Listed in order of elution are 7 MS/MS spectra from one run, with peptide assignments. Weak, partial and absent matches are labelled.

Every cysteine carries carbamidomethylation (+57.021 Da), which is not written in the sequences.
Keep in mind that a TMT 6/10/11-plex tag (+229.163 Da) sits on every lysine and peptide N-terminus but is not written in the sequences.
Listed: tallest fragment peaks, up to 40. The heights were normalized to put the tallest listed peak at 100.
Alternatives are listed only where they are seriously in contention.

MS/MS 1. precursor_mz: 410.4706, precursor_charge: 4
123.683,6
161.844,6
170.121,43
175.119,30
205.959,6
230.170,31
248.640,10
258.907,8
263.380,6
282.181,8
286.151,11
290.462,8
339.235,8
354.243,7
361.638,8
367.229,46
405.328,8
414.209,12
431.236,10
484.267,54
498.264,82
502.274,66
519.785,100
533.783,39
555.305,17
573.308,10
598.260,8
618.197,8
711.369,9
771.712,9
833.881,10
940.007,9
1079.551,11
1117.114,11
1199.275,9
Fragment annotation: 175.119 = y1 | 431.236 = y3 | 502.274 = y4 | 573.308 = y5 | 367.229 = b1 | 248.640 = b2++ | 498.264 = b7++ | 533.783 = b8++ | 286.151 = y2-NH3 | 414.209 = y3-NH3 | 339.235 = a1 | 230.170 = intact tag
Best hit: HEATRGNAAAQQR
Reliability: very high, 98%
Other candidates: none in contention
Explained intensity: 49% | Bond coverage: 7 of 12 | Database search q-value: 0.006 | Measured neutral mass: 1637.853 Da | Order not shown by the fragments: A3-N7

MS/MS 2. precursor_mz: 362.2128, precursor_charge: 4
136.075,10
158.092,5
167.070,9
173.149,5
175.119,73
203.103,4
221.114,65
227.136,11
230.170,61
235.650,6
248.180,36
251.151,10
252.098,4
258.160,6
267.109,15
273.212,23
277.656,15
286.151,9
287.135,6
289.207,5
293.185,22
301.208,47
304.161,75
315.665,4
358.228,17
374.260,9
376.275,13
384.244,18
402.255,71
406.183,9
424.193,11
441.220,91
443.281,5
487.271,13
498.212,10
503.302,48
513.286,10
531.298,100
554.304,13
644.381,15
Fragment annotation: 175.119 = y1 | 304.161 = y2 | 441.220 = y3 | 221.114 = y3++ | 554.304 = y4 | 277.656 = y4++ | 158.092 = y1-NH3 | 286.151 = y2-H2O | 287.135 = y2-NH3 | 424.193 = y3-NH3 | 251.151 = internal IH | 267.109 = internal HE | 230.170 = intact tag
Best hit: KMSSIHER
Reliability: high, 85%
Other candidates: something unlisted (very low, 15%)
Explained intensity: 46% | Bond coverage: 4 of 7 | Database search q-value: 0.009 | Measured neutral mass: 1444.822 Da | Order not shown by the fragments: K1-S4

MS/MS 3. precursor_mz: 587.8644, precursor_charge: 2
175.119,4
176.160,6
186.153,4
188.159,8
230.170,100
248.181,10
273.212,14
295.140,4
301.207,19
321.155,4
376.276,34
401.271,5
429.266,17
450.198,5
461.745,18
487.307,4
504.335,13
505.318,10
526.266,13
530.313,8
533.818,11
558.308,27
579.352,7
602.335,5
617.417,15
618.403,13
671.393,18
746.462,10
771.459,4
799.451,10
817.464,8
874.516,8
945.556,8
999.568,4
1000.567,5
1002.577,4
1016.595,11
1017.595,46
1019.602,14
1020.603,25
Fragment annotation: 376.276 = y1 | 505.318 = y2 | 746.462 = y5 | 874.516 = y6 | 301.207 = b1 | 429.266 = b2 | 799.451 = b6 | 487.307 = y2-H2O | 273.212 = a1 | 401.271 = a2 | 771.459 = a6 | 579.352 = parent-NH3++ | 230.170 = intact tag
Best hit: AQVAAEK
Reliability: low, 50%
Other candidates: something unlisted (low, 50%)
Measured neutral mass: 1173.714 Da

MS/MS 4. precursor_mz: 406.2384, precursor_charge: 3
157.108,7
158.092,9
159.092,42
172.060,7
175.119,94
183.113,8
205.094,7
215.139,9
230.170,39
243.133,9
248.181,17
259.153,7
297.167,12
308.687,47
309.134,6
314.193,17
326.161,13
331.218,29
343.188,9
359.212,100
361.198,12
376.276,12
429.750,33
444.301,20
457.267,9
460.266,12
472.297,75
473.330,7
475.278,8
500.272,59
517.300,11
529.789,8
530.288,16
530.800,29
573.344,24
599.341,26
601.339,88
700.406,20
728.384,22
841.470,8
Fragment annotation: 175.119 = y1 | 331.218 = y2 | 517.300 = y3 | 259.153 = y3++ | 308.687 = y4++ | 429.750 = y6++ | 359.212 = b1 | 472.297 = b2 | 601.339 = b3 | 700.406 = b4 | 157.108 = y1-H2O | 158.092 = y1-NH3 | 314.193 = y2-NH3 | 500.272 = y3-NH3 | 599.341 = y4-NH3 | 728.384 = y5-NH3 | 841.470 = y6-NH3 | 444.301 = a2 | 573.344 = a3 | 215.139 = internal IE-CO | 243.133 = internal IE | 343.188 = internal WR | 159.092 = immonium W | 230.170 = intact tag
Best hit: EIEVWRR
Reliability: high, 95%
Other candidates: none in contention
Explained intensity: 81% | Bond coverage: 6 of 6 | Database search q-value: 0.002 | Measured neutral mass: 1215.693 Da | Order not shown by the fragments: none

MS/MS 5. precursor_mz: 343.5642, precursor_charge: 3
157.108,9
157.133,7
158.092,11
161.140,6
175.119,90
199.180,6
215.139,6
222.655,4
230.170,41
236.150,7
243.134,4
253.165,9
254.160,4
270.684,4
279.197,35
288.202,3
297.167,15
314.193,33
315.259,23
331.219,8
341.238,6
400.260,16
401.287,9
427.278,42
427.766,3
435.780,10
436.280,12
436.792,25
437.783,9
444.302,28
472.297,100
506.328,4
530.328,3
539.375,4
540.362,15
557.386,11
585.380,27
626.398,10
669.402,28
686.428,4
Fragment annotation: no ion series assigned
Best hit: unknown
Measured neutral mass: 1027.671 Da

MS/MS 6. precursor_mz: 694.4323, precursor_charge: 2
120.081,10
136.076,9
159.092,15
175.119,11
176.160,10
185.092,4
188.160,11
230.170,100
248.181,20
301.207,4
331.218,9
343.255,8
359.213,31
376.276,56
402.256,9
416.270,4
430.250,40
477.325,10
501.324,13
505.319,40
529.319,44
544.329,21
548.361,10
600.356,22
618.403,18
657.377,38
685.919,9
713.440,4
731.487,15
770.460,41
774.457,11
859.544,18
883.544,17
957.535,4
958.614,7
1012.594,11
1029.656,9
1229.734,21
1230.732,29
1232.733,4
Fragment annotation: 376.276 = y1 | 505.319 = y2 | 618.403 = y3 | 731.487 = y4 | 1029.656 = y7 | 359.213 = b1 | 657.377 = b4 | 770.460 = b5 | 883.544 = b6 | 1012.594 = b7 | 331.218 = a1 | 685.919 = parent-NH3++ | 230.170 = intact tag
Best hit: ENLAILEK
Reliability: moderate, 75%
Other candidates: something unlisted (very low, 25%)
Measured neutral mass: 1386.850 Da

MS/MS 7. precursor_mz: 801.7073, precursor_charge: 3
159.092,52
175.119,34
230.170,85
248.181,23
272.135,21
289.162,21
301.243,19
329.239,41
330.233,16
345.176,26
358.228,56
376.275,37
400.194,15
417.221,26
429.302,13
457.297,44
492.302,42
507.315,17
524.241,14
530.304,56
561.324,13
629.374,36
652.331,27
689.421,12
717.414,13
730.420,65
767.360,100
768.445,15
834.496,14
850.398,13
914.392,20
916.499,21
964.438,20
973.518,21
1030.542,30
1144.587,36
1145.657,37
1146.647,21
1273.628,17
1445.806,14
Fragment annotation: no ion series assigned
Best hit: no reliable match
Measured neutral mass: 2402.100 Da

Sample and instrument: The biological source of the sample is Homo sapiens. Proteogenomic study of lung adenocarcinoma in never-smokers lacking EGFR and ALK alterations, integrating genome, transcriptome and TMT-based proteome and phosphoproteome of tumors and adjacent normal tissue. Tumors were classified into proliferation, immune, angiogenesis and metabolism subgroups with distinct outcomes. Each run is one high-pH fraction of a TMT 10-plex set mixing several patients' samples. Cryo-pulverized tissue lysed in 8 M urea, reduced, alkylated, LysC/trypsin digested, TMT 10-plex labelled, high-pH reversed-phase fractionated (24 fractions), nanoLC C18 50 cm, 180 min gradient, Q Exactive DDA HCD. Proteins were digested with trypsin. Instrument used: Q Exactive. Fragmentation used: HCD.